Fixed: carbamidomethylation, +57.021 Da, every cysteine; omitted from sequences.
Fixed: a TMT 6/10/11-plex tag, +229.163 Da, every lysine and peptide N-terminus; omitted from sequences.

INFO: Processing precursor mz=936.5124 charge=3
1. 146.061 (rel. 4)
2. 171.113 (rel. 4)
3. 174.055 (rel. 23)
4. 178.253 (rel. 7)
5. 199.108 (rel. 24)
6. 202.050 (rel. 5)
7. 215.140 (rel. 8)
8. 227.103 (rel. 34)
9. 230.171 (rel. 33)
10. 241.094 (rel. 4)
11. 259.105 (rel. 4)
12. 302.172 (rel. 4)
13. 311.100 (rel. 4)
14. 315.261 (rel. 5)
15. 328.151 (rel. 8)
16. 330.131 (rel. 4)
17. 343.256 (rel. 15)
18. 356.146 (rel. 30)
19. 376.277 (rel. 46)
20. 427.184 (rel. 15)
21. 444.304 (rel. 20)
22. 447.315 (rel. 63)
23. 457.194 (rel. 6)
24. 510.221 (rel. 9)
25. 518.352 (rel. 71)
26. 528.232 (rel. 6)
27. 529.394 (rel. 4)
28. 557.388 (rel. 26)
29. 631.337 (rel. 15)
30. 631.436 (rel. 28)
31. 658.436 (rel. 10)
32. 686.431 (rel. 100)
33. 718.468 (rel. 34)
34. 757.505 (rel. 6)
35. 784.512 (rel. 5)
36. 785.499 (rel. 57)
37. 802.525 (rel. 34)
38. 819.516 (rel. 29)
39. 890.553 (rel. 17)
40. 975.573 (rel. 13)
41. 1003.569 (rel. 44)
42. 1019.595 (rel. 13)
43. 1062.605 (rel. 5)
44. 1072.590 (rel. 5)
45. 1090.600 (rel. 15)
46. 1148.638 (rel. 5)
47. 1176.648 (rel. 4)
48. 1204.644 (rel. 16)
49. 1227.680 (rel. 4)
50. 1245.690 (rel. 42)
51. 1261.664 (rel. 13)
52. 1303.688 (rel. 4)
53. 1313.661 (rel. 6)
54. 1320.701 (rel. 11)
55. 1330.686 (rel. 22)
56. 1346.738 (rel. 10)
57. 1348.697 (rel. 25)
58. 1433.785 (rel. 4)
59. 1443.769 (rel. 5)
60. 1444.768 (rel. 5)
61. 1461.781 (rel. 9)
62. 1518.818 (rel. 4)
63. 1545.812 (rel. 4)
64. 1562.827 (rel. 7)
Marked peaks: 376.277 y1, 447.315 y2, 518.352 y3, 631.436 y4, 718.468 y5, 819.516 y6, 890.553 y7, 1019.595 y8, 1148.638 y9, 1245.690 y10, 1346.738 y11, 343.256 b1, 444.304 b2, 557.388 b3, 686.431 b4, 785.499 b5, 1003.569 b6, 1090.600 b7, 1204.644 b8, 1261.664 b9, 1348.697 b10, 1461.781 b11, 1562.827 b12, 1227.680 y10-H2O, 1072.590 b7-H2O, 1330.686 b10-H2O, 1443.769 b11-H2O, 1444.768 b11-NH3, 1545.812 b12-NH3, 315.261 a1, 529.394 a3, 658.436 a4, 757.505 a5, 975.573 a6, 1062.605 a7, 1176.648 a8, 1320.701 a10, 1433.785 a11, 171.113 int(TP-CO), 199.108 int(TP), 215.140 int(TL), 227.103 int(PE), 241.094 int(SNG-H2O), 259.105 int(SNG), 302.172 int(SIT), 328.151 int(TPE), 330.131 int(EEA), 356.146 int(PEE), 427.184 int(PEEA), 457.194 int(TPEE), 528.232 int(PEEAT), 230.171 cleaved tag
Proposed sequence: LTLEVW(diox)SNGSITPEEATSLAAK (fairly confident)
Mods: dioxidation on W6
Precursor mass error: +5.3 ppm
Matched intensity: 89%
Backbone bonds with an ion: 21 of 21
Protein: DNA-directed RNA polymerase subunit alpha (rpoA, B8G1Z4)
Protein positions: 194-215
Precursor neutral mass: 2806.515 Da
Stretches of unproven order: none

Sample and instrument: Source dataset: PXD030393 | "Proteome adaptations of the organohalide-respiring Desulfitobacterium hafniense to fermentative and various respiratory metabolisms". The sample was sourced from Desulfitobacterium hafniense DCB-2. Sample details: strain: DCB-2; material: cells; extract: OFF-Gel peptide fraction; fraction: 01. The proteins underwent trypsin digestion. Mass spectrometer Orbitrap Fusion Lumos, fragmentation HCD.